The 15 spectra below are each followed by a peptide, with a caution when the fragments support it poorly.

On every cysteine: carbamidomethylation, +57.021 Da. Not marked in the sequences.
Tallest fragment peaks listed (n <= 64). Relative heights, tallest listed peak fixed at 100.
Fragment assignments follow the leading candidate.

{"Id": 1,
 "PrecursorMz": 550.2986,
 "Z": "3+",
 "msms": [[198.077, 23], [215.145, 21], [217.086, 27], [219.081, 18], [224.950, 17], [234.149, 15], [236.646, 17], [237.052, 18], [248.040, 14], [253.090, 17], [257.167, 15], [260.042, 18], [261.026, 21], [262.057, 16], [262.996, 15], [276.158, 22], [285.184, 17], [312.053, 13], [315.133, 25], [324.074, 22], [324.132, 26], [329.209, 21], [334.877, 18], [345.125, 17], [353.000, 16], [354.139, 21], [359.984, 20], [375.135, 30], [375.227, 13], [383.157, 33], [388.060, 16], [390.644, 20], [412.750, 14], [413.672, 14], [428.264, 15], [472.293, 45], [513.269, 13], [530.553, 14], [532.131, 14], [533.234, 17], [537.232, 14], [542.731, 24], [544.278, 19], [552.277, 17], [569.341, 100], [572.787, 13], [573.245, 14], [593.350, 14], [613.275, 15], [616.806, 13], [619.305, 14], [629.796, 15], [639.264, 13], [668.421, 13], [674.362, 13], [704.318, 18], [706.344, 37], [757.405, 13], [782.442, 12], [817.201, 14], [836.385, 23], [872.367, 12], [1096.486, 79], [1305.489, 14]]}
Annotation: none made
Peptide: no reliable match

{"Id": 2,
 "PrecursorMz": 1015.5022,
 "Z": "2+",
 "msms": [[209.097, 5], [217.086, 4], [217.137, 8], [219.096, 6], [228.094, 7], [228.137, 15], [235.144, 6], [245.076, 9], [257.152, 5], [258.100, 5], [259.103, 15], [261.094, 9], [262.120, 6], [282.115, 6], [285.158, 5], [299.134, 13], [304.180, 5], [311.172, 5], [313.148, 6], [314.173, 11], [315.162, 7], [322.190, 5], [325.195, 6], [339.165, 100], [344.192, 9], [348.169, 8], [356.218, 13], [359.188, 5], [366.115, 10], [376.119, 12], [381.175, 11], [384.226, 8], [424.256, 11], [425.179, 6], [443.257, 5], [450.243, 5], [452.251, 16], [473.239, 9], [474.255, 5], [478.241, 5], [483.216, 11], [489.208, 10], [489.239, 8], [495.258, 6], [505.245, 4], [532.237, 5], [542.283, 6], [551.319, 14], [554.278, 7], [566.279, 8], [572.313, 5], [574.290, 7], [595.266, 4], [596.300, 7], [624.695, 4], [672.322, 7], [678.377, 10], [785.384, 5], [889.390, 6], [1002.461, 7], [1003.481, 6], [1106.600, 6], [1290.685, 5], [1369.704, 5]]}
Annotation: 889.390 [y7], 1002.461 [y8 +L], 489.208 [b4], 217.137 [a2]
Peptide: IMEDLAELILETSYDKF
How sure: 0.60
Also possible: anything else [0.40]

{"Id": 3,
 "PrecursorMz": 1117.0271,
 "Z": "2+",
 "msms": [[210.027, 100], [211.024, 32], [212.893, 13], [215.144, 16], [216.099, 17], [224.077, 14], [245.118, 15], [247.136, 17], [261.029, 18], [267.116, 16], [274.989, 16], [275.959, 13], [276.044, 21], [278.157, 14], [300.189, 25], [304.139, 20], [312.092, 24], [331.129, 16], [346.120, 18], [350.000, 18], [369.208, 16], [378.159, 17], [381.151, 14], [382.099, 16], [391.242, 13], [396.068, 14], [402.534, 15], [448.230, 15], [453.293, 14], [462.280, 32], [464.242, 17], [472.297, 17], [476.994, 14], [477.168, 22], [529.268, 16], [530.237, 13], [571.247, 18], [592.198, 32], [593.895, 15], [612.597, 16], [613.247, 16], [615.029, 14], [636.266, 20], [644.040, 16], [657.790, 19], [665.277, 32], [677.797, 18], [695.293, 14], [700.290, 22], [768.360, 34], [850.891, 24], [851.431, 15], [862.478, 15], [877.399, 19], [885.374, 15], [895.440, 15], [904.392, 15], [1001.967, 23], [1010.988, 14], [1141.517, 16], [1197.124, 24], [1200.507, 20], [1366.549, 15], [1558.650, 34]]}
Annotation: 278.157 [y2 +MK], 391.242 [y3 +L], 462.280 [y4 +A], 862.478 [y8], 216.099 [b3 +SAG], 895.440 [b9], 1141.517 [b11 +DM], 571.247 [b11^2], 677.797 [b13-17^2], 877.399 [b17-18^2]
Peptide: SAGLENSHVDMTEDAITALMK
How sure: 0.90
Intensity explained: 14%
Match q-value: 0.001
Species: Saccharomyces cerevisiae

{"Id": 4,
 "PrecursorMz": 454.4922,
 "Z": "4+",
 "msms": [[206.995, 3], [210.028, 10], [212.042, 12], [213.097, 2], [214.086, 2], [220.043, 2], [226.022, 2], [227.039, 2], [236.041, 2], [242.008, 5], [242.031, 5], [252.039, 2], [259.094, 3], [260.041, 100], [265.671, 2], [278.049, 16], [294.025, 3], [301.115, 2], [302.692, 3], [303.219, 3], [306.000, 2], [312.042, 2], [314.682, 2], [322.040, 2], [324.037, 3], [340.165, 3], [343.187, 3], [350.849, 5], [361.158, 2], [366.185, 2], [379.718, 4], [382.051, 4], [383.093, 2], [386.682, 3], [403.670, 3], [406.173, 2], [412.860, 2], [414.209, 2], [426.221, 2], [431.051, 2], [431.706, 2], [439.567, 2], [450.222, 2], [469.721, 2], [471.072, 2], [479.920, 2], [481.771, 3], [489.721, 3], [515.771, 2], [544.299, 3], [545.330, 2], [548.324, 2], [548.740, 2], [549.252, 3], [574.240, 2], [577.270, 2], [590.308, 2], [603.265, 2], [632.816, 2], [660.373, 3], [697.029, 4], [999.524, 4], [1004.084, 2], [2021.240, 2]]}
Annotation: 481.771 [y8^2], 414.209 [b3 +QRE], 577.270 [b4 +Y]
Peptide: QREYYLM(ox)EQLKGIK
How sure: 0.60
Also possible: anything else [0.40]

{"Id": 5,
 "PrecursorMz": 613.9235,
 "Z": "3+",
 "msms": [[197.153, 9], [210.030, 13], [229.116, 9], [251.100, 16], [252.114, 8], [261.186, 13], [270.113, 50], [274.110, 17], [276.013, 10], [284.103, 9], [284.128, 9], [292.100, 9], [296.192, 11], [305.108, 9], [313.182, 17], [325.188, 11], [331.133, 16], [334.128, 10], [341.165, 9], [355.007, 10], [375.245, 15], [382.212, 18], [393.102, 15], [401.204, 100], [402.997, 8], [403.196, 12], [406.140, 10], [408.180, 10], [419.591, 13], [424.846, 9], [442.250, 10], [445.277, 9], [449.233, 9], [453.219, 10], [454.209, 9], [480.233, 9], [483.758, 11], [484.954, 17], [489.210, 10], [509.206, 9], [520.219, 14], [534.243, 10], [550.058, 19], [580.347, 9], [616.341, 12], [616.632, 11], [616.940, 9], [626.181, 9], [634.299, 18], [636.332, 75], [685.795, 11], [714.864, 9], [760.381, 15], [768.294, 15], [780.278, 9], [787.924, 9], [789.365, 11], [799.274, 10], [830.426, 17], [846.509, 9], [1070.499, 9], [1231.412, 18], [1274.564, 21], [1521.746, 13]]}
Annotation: 636.332 [y5], 1274.564 [y10], 403.196 [y6-17^2]
Peptide: ADSYESMM(ox)SWFDNLK
How sure: 0.40
Also possible: ADSYESM(ox)MSWFDNLK [0.20]; anything else [0.40]
Same sequence; the site is what is uncertain.

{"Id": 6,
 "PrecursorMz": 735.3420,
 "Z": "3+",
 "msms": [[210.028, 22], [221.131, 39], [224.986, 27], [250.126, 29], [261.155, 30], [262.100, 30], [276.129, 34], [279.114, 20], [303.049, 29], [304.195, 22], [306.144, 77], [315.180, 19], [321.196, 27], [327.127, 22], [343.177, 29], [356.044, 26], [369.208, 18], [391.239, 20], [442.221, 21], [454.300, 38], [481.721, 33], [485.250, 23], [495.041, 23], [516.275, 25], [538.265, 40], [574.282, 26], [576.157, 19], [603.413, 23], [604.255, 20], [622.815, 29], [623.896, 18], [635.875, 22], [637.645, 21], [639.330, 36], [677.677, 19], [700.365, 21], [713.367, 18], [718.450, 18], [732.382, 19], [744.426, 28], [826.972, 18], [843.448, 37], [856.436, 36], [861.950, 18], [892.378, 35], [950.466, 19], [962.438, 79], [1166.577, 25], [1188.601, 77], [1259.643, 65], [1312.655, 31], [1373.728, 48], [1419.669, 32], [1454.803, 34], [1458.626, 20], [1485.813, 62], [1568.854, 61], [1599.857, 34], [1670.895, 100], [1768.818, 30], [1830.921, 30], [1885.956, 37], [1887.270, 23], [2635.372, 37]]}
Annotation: 732.382 [y6], 962.438 [y8 +DD], 481.721 [y8^2], 538.265 [y9^2 +L], 1188.601 [y10 +L], 276.129 [b3 +AFG]
Peptide: AFGM(ox)DDYLSLLDDSEQQIK
How sure: 0.60
Also possible: anything else [0.40]

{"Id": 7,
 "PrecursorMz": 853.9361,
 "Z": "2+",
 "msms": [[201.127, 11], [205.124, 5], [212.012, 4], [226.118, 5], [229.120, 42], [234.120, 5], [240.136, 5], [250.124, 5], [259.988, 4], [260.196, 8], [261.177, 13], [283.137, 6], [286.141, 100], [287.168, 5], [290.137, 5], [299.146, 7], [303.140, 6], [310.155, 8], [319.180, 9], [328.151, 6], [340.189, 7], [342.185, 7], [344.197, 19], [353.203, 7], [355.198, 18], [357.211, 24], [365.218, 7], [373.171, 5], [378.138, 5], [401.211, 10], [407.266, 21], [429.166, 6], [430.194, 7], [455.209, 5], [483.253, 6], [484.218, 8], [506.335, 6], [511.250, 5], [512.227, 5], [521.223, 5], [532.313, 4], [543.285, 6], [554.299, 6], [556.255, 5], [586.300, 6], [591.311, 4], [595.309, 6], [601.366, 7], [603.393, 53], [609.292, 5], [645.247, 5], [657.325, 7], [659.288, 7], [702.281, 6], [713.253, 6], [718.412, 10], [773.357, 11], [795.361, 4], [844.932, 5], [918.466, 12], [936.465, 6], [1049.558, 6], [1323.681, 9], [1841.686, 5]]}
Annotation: none made
Peptide: not identified

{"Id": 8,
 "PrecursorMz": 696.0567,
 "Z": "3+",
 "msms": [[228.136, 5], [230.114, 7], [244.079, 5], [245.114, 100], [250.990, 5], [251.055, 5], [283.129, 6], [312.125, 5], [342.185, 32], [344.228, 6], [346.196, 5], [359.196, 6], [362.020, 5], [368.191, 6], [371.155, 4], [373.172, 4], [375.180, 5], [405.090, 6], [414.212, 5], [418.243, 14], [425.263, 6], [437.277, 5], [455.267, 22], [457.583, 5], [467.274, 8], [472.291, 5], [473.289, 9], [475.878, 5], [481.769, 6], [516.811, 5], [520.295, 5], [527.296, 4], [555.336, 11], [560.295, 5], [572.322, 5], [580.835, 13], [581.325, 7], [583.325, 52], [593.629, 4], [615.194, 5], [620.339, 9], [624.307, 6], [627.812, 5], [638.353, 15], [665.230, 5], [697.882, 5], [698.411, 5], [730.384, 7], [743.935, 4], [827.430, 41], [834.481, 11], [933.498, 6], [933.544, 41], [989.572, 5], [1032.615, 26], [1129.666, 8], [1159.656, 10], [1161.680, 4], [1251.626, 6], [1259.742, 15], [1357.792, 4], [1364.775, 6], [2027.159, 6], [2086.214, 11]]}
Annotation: 638.353 [b6], 827.430 [b17^2], 620.339 [b6-18]
Peptide: EVSPKPKQAATSVSATASKAK
How sure: 0.35
Also possible: anything else [0.65]

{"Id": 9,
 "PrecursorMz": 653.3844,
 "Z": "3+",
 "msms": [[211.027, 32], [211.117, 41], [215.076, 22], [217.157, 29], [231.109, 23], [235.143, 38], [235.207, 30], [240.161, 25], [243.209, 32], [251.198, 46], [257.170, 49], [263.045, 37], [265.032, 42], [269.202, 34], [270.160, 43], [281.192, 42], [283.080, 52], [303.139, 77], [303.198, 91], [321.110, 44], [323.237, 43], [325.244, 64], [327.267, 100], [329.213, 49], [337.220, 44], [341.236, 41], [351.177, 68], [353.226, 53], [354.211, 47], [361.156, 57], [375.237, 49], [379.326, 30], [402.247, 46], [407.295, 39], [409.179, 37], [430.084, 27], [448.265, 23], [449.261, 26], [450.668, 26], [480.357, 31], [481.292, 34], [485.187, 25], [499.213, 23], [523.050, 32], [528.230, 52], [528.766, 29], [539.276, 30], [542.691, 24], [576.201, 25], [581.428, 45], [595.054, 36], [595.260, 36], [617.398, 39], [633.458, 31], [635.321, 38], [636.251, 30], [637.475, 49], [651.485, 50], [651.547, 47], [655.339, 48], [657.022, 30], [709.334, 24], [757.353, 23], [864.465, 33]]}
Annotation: none made
Peptide: unknown

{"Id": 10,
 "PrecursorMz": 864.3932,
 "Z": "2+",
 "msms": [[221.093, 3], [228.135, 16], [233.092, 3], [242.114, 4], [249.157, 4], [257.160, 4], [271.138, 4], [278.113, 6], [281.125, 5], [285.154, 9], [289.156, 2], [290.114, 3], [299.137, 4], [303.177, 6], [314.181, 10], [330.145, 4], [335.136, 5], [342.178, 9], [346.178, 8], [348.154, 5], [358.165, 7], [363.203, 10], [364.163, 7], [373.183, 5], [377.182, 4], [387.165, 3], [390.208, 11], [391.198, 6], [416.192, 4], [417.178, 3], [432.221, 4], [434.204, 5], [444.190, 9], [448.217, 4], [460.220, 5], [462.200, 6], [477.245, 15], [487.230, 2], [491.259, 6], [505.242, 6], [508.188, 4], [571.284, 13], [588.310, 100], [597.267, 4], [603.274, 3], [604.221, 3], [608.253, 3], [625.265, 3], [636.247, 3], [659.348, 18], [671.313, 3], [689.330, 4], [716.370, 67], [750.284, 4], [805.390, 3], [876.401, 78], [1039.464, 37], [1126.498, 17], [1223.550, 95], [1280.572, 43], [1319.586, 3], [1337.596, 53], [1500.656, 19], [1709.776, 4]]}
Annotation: none made
Peptide: none found

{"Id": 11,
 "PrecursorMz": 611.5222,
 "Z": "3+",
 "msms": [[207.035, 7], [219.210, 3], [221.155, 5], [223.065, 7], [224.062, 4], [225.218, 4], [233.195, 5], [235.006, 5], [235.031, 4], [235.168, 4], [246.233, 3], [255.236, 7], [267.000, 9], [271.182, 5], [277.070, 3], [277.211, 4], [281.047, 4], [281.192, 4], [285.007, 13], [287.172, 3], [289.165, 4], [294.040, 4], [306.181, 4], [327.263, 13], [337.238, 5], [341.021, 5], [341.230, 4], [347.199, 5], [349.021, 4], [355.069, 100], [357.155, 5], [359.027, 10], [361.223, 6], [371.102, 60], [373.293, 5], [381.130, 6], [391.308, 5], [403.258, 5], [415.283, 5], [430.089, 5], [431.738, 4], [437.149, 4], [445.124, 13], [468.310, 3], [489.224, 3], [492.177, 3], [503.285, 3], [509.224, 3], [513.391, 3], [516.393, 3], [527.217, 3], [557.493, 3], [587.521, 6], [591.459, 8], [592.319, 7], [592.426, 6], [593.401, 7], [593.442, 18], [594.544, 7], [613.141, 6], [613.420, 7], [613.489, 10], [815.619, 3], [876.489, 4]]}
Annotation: none made
Peptide: unidentified

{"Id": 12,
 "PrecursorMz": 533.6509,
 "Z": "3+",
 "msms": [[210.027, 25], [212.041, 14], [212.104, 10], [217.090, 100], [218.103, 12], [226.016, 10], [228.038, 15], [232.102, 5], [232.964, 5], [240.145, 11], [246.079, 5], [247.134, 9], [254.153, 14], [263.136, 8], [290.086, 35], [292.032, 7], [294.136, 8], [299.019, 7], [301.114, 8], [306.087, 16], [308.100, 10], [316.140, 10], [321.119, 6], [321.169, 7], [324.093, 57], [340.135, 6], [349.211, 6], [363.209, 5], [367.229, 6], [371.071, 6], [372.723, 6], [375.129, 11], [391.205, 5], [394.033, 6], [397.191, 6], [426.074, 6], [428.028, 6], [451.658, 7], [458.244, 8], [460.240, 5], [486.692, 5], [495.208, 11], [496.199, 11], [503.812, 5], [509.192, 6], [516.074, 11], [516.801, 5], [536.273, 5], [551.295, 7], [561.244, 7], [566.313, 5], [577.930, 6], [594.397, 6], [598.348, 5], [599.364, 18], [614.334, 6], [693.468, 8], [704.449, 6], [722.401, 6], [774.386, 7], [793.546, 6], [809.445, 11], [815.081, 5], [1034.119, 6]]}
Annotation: none made
Peptide: no peptide assigned

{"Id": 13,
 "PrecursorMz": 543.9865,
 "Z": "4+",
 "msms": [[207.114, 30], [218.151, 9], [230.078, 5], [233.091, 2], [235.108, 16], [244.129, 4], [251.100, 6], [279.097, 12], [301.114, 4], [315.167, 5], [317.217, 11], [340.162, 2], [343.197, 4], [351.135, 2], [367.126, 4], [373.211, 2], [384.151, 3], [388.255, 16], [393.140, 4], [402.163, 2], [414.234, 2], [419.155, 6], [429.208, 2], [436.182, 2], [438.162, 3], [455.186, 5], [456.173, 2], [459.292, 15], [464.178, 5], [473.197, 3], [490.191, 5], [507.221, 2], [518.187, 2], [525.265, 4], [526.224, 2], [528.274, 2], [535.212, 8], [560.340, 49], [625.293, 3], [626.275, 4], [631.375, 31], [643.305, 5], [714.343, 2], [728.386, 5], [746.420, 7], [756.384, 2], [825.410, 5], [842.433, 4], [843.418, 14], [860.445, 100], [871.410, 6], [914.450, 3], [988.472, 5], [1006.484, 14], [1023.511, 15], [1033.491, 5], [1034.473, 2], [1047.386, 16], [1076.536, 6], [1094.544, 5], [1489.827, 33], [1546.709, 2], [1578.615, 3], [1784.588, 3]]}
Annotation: none made
Peptide: unidentified

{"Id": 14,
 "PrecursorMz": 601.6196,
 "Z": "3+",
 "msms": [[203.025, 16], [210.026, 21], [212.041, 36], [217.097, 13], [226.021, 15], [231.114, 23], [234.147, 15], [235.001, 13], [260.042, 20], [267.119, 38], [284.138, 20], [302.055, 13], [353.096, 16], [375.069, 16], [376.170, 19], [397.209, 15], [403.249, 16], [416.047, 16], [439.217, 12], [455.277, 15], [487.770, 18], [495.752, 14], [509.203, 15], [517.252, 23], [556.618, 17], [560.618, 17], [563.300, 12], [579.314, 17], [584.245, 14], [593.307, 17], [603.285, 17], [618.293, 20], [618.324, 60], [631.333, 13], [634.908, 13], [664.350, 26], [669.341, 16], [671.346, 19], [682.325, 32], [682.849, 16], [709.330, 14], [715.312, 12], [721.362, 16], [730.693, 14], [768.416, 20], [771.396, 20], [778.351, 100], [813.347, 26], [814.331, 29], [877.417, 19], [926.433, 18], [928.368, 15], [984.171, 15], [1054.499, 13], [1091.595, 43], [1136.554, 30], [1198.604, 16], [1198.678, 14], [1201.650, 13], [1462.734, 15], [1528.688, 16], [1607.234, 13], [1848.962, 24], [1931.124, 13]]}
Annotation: none made
Peptide: no confident match

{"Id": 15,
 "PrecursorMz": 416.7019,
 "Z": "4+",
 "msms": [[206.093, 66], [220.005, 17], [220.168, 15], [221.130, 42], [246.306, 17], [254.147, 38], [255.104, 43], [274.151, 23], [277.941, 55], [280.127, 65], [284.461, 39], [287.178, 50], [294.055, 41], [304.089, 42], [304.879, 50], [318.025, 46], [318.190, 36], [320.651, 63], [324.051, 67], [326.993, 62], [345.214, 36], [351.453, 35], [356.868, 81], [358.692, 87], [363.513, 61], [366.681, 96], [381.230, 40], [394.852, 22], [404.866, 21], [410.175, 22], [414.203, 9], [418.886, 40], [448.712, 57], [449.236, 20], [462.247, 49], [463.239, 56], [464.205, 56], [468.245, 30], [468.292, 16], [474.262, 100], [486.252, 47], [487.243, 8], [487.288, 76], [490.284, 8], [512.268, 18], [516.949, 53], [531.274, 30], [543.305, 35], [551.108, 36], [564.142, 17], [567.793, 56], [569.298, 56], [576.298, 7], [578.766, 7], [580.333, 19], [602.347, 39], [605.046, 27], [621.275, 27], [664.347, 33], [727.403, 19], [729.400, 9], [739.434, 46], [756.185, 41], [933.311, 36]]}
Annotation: none made
Peptide: unknown

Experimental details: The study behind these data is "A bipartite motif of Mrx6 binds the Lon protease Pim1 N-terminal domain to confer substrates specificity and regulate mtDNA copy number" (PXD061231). The biological source of the sample is Saccharomyces cerevisiae. The study asks how the Pet20-domain protein Mrx6, with Pet20 and Mam33, regulates mitochondrial DNA copy number in budding yeast through the Lon protease Pim1. Mitochondrial proteomes and immunoprecipitates from wild-type and mutant strains were analysed by LC-MS/MS to find proteins stabilised when the Mrx6-Pim1 interaction is lost. Proteolysis: trypsin. Instrument = impact II. Note that fragments of known charge are reported as if singly charged.